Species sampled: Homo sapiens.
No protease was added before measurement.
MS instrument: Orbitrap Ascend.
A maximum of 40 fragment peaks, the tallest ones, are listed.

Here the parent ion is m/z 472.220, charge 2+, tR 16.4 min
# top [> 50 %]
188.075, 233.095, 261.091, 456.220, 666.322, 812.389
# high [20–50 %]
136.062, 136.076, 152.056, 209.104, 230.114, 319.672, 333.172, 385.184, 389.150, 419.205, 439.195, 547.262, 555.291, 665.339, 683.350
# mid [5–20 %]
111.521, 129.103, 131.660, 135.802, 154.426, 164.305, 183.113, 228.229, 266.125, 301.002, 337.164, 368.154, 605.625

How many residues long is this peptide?
Its length is 8 residues.

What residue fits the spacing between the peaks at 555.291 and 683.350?
A difference of 128.059 is observed; it matches glutamine (Q), residue mass 128.059.

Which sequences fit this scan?
MEQVAHQT
Confidence: 0.99

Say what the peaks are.
209.104 int. AH; 230.114 y2-H2O; 233.095 a2; 261.091 b2; 266.125 int. HQ; 333.172 y6-H2O^2+; 337.164 int. AHQ; 368.154 y3-NH3; 385.184 y3; 389.150 b3; 439.195 y4-NH3; 456.220 y4; 555.291 y5; 665.339 y6-H2O; 666.322 y6-NH3; 683.350 y6; 812.389 y7

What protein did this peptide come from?
Hsp90 co-chaperone Cdc37 (CDC37, Q16543), residues 206 to 213.

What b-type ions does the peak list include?
b2 and b3.

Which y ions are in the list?
y3, y4, y5, y6 and y7.

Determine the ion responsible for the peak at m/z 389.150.
Peak m/z 389.150 -> b3: the first 3 residues (MEQ), charge 1+.